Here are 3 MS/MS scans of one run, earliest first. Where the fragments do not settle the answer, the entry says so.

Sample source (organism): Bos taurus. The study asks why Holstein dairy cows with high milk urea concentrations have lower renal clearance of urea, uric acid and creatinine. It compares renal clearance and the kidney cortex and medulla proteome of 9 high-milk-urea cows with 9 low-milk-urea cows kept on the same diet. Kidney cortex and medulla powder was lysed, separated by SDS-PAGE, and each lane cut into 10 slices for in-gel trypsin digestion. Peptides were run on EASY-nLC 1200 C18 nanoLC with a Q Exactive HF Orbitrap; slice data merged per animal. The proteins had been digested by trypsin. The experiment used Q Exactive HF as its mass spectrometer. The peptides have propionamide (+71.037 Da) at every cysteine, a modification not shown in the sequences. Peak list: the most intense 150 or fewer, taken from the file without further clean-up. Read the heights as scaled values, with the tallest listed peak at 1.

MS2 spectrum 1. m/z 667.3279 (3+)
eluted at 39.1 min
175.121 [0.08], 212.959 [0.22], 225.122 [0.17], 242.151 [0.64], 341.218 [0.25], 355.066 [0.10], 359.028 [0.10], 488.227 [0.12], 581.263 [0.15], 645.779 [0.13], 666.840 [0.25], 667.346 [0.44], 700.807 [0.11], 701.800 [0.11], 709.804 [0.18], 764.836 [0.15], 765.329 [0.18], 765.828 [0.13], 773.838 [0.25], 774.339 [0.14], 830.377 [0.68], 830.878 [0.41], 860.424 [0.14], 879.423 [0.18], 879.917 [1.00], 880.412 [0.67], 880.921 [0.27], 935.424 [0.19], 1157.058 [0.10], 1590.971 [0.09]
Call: IQVLQQQ[Deamidated]ADDAEERAER 0.90; alternatively IQVLQQ[Deamidated]QADDAEERAER 0.05
Same sequence; the site is what is uncertain.
Annotated peaks, assuming the first:
m/z 175.121: y1
m/z 860.424: y7
m/z 488.227: y8^2+
m/z 581.263: y10^2+
m/z 645.779: y11^2+
m/z 709.804: y12^2+
m/z 773.838: y13^2+
m/z 830.377: y14^2+
m/z 879.917: y15^2+
m/z 242.151: b2
m/z 341.218: b3
m/z 700.807: y12-18^2+
m/z 764.836: y13-18^2+
m/z 765.329: y13-17^2+
m/z 935.424: y16-17^2+
m/z 225.122: b2-17
m/z 765.828: y13-17^2+ isotope
m/z 774.339: y13^2+ isotope
m/z 830.878: y14^2+ isotope
m/z 880.412: y15^2+ isotope
m/z 880.921: y15^2+ 2nd isotope

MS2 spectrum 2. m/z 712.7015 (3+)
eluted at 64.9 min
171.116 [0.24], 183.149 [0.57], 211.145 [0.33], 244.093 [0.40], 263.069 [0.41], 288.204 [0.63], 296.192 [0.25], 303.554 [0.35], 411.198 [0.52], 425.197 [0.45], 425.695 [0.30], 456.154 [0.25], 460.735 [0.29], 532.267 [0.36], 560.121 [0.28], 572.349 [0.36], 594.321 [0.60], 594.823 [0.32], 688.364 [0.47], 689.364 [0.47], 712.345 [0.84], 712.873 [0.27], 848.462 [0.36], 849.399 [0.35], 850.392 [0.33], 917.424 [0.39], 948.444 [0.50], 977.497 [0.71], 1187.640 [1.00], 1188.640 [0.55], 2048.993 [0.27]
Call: DENPKQHVPLEEFVANLR with an M+1 precursor 0.90
Annotated peaks:
m/z 288.204: y2
m/z 572.349: y5
m/z 848.462: y7
m/z 977.497: y8
m/z 1187.640: y10
m/z 594.321: y10^2+
m/z 849.399: b7
m/z 425.197: b7^2+
m/z 948.444: b8
m/z 183.149: int. PL-28
m/z 211.145: int. PL
m/z 244.093: int. EN
m/z 425.695: b7^2+ isotope
m/z 594.823: y10^2+ isotope
m/z 1188.640: y10 isotope

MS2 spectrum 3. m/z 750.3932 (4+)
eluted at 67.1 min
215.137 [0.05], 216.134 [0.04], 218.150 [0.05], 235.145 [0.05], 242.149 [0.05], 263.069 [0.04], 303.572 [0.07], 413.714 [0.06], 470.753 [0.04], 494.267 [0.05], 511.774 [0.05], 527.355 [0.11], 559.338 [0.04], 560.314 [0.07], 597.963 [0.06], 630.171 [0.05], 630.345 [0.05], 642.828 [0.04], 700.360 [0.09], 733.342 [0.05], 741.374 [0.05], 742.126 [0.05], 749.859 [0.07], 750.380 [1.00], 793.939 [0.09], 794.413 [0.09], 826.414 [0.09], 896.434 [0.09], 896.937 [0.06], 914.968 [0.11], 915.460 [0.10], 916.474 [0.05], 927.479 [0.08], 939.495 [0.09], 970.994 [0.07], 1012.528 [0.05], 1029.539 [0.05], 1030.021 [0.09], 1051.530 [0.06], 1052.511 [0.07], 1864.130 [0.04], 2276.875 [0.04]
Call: KDHIFQGLTQDQGFYTSKDFLPLVAK with an M+2 precursor 0.80; alternatively KDHIFQGLTQ[Deamidated]DQGFYTSKDFLPLVAK with an M+1 precursor 0.05
The 1 Da shift has two readings: isotope or deamidation.
Annotated peaks, assuming the first:
m/z 218.150: y2
m/z 527.355: y5
m/z 559.338: y10^2+
m/z 914.968: y16^2+
m/z 1029.539: y18^2+
m/z 494.267: b4
m/z 826.414: b7
m/z 413.714: b7^2+
m/z 939.495: b8
m/z 511.774: b9-18^2+
m/z 216.134: a2